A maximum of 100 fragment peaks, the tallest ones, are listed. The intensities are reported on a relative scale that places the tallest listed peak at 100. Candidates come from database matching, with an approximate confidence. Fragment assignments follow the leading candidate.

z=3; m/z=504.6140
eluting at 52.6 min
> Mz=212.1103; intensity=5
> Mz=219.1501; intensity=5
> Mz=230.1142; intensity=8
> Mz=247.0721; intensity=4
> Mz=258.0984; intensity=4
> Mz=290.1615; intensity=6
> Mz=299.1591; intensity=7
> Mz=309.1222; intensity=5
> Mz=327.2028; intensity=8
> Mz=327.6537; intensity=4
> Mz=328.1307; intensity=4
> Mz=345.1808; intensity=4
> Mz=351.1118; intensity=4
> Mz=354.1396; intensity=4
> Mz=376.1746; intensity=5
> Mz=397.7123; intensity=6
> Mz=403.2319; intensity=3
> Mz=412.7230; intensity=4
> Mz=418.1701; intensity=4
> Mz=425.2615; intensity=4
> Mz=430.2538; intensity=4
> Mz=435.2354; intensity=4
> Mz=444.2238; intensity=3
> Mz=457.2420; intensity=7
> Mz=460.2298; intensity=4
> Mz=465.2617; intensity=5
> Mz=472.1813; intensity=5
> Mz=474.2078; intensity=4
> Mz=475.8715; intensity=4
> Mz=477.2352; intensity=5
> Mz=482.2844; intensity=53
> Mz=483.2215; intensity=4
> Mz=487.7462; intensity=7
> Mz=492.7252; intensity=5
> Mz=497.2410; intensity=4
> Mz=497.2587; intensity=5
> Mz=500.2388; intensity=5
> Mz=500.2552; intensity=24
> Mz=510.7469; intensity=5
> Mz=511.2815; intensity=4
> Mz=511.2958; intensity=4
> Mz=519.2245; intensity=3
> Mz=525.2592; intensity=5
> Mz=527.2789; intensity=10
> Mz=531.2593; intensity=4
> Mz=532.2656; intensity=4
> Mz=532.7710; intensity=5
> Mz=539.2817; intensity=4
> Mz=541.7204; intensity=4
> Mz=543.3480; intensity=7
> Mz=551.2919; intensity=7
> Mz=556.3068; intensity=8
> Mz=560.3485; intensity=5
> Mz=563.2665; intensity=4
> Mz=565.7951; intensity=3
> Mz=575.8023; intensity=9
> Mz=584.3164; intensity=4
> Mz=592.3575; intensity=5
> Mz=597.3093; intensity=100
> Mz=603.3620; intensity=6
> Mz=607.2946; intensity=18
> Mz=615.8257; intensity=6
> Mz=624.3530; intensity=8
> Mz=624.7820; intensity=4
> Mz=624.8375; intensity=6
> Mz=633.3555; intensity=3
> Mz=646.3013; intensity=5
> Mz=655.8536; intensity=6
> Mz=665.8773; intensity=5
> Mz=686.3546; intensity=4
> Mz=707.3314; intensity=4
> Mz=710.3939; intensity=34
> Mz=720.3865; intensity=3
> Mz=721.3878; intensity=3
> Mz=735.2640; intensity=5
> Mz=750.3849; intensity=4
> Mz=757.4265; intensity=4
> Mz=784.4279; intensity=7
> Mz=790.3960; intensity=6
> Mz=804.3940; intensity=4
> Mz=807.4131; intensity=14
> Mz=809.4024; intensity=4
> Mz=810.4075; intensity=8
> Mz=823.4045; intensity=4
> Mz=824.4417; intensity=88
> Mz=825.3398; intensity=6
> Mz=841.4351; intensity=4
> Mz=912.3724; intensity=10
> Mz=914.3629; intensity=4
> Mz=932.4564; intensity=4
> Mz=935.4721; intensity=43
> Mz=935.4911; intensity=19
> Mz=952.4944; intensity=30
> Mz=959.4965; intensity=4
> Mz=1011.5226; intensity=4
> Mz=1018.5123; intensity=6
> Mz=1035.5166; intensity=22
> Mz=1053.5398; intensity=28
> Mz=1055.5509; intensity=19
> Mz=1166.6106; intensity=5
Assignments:
ion	m/z
y3 +LHR	425.2615
y4 +G	482.2844
y5 +D	597.3093
y5^2	299.1591
y6 +I	710.3939
y7 +N	824.4417
y7^2	412.7230
y8 +Q	952.4944
y9 +T	1053.5398
y9^2	527.2789
y11^2 +LV	633.3555
b5	560.3485
y4-17	465.2617
y7-17	807.4131
y8-17	935.4721
y9-18	1035.5166
y11-18^2	624.3530
y11-17^2	624.8375
b7-18	784.4279
a2	219.1501
int. TQ	230.1142
int. TQNI	457.2420
Peptide candidates: {"FVLVTQNIDGLHR": "99%"}
PTMs: none | Calculated mass: 1510.8256 Da | Error: -3.6 ppm | Matched intensity: 53% | Order not shown by the fragments: F1-V2, L3-V4, L11-R13

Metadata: The biological source of the sample is Adineta vaga. Recorded for this sample: material: whole animal soluble protein extract. Proteolysis was carried out with trypsin. The peptides were measured on timsTOF Pro.